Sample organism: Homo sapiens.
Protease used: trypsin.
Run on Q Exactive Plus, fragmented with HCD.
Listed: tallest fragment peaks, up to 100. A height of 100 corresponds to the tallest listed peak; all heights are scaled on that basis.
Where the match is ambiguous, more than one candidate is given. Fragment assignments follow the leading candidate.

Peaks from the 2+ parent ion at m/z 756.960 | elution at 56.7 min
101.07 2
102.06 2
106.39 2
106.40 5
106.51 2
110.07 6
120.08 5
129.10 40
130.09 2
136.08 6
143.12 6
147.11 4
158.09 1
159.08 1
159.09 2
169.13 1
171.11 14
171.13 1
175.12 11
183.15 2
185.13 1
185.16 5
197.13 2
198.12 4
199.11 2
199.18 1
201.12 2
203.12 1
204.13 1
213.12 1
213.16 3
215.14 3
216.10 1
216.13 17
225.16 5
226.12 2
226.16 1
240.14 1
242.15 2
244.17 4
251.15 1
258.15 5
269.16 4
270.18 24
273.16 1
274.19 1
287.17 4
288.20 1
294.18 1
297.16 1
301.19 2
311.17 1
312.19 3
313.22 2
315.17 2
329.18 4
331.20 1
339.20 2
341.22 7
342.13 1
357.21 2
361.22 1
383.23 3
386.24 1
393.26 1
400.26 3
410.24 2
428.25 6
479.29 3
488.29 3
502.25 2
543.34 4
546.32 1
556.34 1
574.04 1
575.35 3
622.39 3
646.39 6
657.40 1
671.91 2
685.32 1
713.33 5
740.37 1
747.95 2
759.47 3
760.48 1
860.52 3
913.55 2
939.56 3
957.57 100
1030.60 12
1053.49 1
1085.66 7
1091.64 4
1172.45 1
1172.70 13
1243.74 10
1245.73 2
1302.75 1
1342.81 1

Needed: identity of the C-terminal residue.
Arginine, symbol R.

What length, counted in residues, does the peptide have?
It contains 15 residues.

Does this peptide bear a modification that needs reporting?
Negative.

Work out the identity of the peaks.
175.12,y1 +R
274.19,y2 +V
361.22,y3 +S
575.35,y5 +TL
646.39,y6 +A
759.47,y7 +L
860.52,y8 +T
957.57,y9 +P
479.29,y9 2+
1085.66,y10 +K
543.34,y10 2+
1172.70,y11 +S
1243.74,y12 +A
1342.81,y13 +V
671.91,y13 2+
171.11,b2 +GL
270.18,b3 +V
341.22,b4 +A
428.25,b5 +S
556.34,b6 +K
158.09,y1-NH3
939.56,y9-H2O
410.24,b5-H2O
143.12,a2
313.22,a4
400.26,a5
747.95,precursor-H2O 2+
159.08,AS internal
185.13,LA internal
185.16,LV-CO internal
197.13,TL-H2O internal
198.12,SK-H2O internal
199.11,PT internal
201.12,LS internal
213.16,LV internal
215.14,TL internal
216.13,SK internal
226.16,KP internal
240.14,VAS-H2O internal
258.15,VAS internal
269.16,ASK-H2O internal
287.17,ASK internal
294.18,PTL-H2O internal
312.19,PTL internal
383.23,PTLA internal
386.24,VASK internal

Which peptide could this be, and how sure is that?
GLVASKPTLATLSVR
Match probability: 99%